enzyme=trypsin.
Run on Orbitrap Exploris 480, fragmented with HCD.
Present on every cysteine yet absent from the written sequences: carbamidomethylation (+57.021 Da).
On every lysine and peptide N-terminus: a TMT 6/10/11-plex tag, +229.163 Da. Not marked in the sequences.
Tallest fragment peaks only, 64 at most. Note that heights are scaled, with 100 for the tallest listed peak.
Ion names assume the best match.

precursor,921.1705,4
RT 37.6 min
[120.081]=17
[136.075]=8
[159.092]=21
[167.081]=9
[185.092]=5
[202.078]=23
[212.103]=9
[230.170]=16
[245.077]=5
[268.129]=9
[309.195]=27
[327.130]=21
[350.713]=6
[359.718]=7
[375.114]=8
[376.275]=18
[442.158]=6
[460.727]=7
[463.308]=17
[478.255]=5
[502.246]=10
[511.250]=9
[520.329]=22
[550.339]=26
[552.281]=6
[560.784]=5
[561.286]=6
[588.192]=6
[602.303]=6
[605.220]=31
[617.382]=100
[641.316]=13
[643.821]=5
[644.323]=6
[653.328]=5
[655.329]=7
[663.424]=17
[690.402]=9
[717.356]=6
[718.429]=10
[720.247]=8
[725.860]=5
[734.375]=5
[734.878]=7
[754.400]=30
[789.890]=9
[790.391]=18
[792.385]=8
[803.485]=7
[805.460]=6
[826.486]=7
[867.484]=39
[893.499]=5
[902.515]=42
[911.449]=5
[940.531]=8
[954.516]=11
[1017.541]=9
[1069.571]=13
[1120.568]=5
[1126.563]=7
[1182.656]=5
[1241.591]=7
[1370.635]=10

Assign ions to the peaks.
ion	m/z
y4	617.382
y7	902.515
b5	867.484
int PNDYD	605.220
b4	754.400
y4++	309.195
y3	520.329
immonium W	159.092
int DPN	327.130
y1	376.275
y2	463.308
immonium F	120.081
cleaved tag	230.170
b3	641.316
b6	954.516
b10	1370.635
y5	718.429
int PS-H2O	167.081
int PN	212.103
y8	1017.541
b4-CH4SO	690.402
immonium Y	136.075
int SGDD	375.114
b9	1241.591
b5-CH4SO	803.485
y5++	359.718
b8	1126.563
int DPND	442.158
y5-H2O++	350.713
y6	805.460
int DE	245.077
b2	478.255
int PS	185.092

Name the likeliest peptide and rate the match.
TM(+15.99)YIISGDDEFDGGGWADPNDYDPSTPGSK, 99%

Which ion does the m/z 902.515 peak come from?
The annotation at m/z 902.515 is y7, which stands for the last 7 residues (PSTPGSK), charge 1+.